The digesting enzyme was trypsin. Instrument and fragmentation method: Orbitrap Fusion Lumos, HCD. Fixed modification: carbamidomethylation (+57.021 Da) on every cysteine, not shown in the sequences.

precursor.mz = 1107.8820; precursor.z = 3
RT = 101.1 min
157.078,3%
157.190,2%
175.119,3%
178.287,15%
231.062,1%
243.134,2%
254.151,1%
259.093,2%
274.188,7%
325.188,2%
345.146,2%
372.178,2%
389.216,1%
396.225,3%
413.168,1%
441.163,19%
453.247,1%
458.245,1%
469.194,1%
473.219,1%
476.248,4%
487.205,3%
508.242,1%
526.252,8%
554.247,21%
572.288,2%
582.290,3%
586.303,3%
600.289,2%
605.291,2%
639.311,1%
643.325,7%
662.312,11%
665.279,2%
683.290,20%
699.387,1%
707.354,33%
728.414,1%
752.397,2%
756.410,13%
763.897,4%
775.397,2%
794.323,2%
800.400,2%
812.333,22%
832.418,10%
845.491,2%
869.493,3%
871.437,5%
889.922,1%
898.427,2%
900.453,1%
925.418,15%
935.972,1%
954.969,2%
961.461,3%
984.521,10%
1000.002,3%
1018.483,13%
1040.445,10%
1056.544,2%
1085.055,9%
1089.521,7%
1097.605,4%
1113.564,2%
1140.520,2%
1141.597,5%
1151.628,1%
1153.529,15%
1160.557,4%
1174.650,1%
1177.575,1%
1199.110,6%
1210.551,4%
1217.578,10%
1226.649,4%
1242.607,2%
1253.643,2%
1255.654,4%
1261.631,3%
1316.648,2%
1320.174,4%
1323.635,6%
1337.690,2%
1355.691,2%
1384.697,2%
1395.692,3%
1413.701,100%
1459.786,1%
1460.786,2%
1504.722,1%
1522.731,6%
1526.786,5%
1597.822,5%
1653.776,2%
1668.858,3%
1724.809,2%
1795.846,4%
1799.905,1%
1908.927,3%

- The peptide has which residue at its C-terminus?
  Arginine [R].

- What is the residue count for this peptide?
  Length: 33 residues.

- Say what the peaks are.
  175.119 y1
274.188 y2
389.216 y3
476.248 y4
605.291 y5
662.312 y6
775.397 y7
832.418 y8
961.461 y9
1018.483 y10
1089.521 y11
1160.557 y12
1217.578 y13
1316.648 y14
1413.701 y15
707.354 y15++
1526.786 y16
763.897 y16++
1597.822 y17
1668.858 y18
1799.905 y19
900.453 y19++
935.972 y20++
1000.002 y21++
1056.544 y22++
1085.055 y23++
1141.597 y24++
1199.110 y25++
1255.654 y26++
1320.174 y27++
1384.697 y28++
441.163 b4
554.247 b5
683.290 b6
812.333 b7
925.418 b8
1040.445 b9
1153.529 b10
1210.551 b11
1323.635 b12
1522.731 b14
1653.776 b15
1724.809 b16
1795.846 b17
1908.927 b18
600.289 y13-H2O++
1395.692 y15-H2O
665.279 b6-H2O
794.323 b7-H2O
1504.722 b14-H2O
413.168 a4
526.252 a5
231.062 int. DD
243.134 int. LE
254.151 int. PVG
259.093 int. EE
325.188 int. PVGA
372.178 int. LEE
396.225 int. PVGAA
453.247 int. PVGAAG
487.205 int. DLEE

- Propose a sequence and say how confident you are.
  1) (pyro)-QVDDLEELDIGIQAMAAIPVGAAGEGIGESDVR | 99%

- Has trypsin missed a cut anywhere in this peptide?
  No.